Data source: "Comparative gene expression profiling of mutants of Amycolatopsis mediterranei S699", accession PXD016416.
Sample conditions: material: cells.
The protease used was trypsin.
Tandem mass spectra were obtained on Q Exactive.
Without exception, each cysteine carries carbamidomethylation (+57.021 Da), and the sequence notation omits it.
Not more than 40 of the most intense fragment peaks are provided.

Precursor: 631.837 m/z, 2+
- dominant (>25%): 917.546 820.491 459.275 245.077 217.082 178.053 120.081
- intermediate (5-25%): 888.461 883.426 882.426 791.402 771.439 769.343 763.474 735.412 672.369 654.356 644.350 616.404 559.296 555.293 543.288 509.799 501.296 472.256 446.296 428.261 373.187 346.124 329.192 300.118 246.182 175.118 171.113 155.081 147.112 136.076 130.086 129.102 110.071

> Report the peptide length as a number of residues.
The peptide has 12 residues.

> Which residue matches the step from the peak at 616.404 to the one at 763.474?
Spacing 147.070 -> phenylalanine (F), residue mass 147.068.

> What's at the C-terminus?
Residue: lysine (K).

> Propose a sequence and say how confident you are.
DETPGFAVSLVK
Estimated confidence: 0.99

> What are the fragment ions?
147.112,y1 +K
246.182,y2 +V
446.296,y4 +SL
616.404,y6 +AV
763.474,y7 +F
820.491,y8 +G
917.546,y9 +P
459.275,y9^2+
509.799,y10^2+ +T
245.077,b2 +DE
346.124,b3 +T
129.102,y1-H2O
130.086,y1-NH3
217.082,a2
155.081,internal-PG
171.113,internal-AV
373.187,internal-PGFA
472.256,internal-PGFAV
120.081,imm(F)

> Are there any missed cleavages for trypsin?
Count: 0.

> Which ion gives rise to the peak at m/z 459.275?
m/z 459.275 is labelled y9^2+, which refers to the last 9 residues (PGFAVSLVK), charge 2+.